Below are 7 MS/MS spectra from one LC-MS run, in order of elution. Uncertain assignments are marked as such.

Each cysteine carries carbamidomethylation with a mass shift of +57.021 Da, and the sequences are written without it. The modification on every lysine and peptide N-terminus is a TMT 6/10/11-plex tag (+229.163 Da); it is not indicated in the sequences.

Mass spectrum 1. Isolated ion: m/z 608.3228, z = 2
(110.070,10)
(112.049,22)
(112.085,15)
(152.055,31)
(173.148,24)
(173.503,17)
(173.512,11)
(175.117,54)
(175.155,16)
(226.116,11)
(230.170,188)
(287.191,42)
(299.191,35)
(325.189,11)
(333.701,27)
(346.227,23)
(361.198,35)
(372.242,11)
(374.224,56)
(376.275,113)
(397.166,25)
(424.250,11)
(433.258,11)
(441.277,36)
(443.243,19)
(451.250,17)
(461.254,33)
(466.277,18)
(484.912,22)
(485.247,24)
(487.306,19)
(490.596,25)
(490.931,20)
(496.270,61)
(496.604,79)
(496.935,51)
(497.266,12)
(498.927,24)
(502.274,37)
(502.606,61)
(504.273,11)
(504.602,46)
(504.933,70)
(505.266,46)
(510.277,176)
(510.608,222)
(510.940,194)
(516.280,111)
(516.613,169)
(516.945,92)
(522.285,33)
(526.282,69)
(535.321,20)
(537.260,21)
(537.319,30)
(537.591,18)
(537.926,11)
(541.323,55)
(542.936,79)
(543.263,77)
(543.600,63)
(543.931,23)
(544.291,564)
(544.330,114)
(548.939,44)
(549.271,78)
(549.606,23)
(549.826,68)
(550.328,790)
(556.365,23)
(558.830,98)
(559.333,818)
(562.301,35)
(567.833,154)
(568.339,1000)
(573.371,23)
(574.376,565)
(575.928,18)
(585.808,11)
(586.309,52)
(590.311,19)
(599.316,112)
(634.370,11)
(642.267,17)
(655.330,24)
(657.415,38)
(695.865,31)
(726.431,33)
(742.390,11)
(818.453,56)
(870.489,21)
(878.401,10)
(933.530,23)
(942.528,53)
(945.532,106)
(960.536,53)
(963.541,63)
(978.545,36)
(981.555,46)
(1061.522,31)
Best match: unassigned

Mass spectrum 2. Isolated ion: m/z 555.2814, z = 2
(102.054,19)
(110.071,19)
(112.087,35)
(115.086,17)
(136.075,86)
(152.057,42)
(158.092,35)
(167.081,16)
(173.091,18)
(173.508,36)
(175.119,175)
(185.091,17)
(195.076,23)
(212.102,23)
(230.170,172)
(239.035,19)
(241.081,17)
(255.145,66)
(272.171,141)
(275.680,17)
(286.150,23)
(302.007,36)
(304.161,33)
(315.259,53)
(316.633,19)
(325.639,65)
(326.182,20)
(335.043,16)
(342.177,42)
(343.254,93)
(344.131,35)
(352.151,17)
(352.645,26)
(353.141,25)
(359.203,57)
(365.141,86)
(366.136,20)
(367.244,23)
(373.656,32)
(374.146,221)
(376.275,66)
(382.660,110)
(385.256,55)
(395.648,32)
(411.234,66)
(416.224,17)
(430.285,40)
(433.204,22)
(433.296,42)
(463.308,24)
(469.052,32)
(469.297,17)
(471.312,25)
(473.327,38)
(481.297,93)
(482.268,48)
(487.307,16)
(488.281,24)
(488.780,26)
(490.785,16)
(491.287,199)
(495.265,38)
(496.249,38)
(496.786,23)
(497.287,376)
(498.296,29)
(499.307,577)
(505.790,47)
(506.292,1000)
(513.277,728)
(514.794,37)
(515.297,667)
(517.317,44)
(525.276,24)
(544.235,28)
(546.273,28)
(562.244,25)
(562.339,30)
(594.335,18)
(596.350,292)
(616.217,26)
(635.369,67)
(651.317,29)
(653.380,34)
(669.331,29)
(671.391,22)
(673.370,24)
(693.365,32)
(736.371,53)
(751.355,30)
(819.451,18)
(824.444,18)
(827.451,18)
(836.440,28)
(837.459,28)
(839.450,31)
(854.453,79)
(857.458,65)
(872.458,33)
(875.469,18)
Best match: LSS(+79.97)PGPSR
How sure: fairly confident
Molecular formula: C41[13C]4H78N12[15N]O17P; Mass error: +0.2 ppm; Explained intensity: 43%; Bond coverage: 6 of 7; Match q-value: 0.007; Organism: Homo sapiens; Order not fixed by the main ion series: P6-S7
Annotation: 175.119 = y1; 359.203 = y3; 416.224 = y4; 513.277 = y5; 343.254 = b1; 430.285 = b2; 751.355 = b5; 158.092 = y1-17; 342.177 = y3-17; 495.265 = y5-18; 496.249 = y5-17; 669.331 = y7-98; 499.307 = b3-98; 653.380 = b5-98; 837.459 = b7-98; 315.259 = a1; 506.292 = precursor-98^2+; 546.273 = precursor-18^2+; 167.081 = internal PS-18; 185.091 = internal PS; 112.087 = imm R-17; 230.170 = whole tag

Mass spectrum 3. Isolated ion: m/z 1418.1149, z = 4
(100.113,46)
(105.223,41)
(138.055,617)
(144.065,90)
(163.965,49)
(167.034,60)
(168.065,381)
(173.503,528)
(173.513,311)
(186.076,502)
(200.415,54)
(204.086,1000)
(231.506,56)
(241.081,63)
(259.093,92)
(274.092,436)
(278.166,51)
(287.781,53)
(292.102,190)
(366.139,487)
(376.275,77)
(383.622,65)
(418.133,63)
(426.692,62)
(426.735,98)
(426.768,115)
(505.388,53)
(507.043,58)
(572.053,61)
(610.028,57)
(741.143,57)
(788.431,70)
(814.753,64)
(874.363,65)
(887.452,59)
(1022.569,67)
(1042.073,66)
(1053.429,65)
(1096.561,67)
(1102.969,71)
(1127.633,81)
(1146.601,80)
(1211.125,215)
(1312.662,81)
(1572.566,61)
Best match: unidentified

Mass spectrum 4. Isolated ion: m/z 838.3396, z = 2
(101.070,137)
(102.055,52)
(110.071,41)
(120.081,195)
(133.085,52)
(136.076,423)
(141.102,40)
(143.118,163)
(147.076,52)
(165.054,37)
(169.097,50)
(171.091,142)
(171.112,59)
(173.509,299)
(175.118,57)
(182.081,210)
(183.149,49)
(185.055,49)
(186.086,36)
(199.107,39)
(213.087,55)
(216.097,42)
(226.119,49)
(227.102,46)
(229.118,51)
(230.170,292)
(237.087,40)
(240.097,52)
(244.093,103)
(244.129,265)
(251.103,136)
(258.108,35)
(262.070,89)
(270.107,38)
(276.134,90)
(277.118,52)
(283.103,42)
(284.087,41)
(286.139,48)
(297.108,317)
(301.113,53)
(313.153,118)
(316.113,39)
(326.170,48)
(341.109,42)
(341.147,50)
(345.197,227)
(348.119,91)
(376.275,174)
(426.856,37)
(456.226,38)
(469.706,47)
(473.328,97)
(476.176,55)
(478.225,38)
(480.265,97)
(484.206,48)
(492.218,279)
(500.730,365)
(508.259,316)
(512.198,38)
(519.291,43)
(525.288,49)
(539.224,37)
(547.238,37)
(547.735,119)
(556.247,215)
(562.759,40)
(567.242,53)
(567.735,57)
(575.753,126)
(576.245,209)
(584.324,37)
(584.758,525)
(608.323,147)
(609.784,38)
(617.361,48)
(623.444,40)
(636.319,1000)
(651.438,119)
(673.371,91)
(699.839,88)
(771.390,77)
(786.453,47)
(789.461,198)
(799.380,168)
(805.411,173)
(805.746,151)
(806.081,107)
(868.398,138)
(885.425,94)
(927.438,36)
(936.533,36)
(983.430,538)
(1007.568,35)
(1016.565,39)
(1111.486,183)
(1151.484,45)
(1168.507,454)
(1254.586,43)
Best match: DYQYS(+79.97)DQGIDY
How sure: confident
Molecular formula: C68[13C]4H100N14[15N]O29P; Mass error: -0.4 ppm; Explained intensity: 40%; Bond coverage: 6 of 10; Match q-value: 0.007; Organism: Homo sapiens; Order not fixed by the main ion series: S5-I9
Annotation: 182.081 = y1; 297.108 = y2; 345.197 = b1; 508.259 = b2; 636.319 = b3; 799.380 = b4; 868.398 = b5-98; 983.430 = b6-98; 1111.486 = b7-98; 1168.507 = b8-98; 480.265 = a2; 608.323 = a3; 771.390 = a4; 286.139 = internal GID; 301.113 = internal DQG; 101.070 = imm Q; 136.076 = imm Y; 230.170 = whole tag

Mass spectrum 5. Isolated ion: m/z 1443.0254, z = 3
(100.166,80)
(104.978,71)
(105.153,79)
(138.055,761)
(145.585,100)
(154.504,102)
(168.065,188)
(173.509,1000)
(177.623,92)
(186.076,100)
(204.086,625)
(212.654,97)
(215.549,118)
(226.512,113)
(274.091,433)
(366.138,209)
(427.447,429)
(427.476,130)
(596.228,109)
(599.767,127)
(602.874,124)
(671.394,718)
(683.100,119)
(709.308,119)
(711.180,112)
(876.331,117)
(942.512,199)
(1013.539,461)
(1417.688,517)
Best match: AEQLPSSAPQGSQQEQGEEESLPSSVPELQQLLCCTR
How sure: tentative
Annotation: 596.228 = y4; 709.308 = y5; 1417.688 = y11; 671.394 = b4; 942.512 = b7; 1013.539 = b8

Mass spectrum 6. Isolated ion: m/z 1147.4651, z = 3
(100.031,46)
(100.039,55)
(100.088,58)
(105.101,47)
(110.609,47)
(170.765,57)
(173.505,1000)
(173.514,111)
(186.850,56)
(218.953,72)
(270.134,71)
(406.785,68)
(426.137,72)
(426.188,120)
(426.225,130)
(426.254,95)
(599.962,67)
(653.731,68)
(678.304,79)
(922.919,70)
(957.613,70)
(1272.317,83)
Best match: no reliable match

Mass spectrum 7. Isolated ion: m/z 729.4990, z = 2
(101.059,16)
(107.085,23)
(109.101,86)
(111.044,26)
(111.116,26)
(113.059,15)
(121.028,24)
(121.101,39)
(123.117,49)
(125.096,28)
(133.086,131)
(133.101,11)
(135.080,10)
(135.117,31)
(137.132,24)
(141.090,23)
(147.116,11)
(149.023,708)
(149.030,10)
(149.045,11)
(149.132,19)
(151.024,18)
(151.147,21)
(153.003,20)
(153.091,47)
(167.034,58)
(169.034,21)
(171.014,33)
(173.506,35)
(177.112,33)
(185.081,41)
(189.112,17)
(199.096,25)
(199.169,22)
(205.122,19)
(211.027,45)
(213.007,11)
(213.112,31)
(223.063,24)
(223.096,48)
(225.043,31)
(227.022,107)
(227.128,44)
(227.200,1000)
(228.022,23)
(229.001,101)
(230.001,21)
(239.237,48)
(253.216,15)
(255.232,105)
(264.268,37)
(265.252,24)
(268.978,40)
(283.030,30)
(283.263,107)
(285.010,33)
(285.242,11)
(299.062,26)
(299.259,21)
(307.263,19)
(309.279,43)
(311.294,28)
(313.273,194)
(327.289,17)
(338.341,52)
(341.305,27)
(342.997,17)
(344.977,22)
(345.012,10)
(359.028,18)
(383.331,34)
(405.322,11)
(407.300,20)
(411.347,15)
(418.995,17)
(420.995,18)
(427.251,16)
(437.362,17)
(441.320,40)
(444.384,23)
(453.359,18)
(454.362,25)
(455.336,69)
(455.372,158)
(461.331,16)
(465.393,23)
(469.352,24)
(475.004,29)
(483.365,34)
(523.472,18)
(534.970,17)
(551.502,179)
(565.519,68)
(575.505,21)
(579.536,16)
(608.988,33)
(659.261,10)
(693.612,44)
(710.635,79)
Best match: not identified

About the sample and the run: Derived from Homo sapiens. SDS lysis of frozen tumour tissue, pooling per subgroup, trypsin digestion, TMT 4-plex labelling, basic pH RP fractionation into 12 fractions, TiO2 phosphopeptide enrichment; nanoLC-MS/MS on Orbitrap Fusion/Velos, HCD, data-dependent. Sample details: material: pituitary tumour tissue; clinical group: non-functioning pituitary tumour; extract: TiO2 phosphopeptide enrichment; tmt channels: non-invasive/non-recurrent (126), invasive (127, 129), recurrent (130); fraction: bRPLC fraction 11. Proteolysis was carried out with trypsin. Fragmentation type: HCD.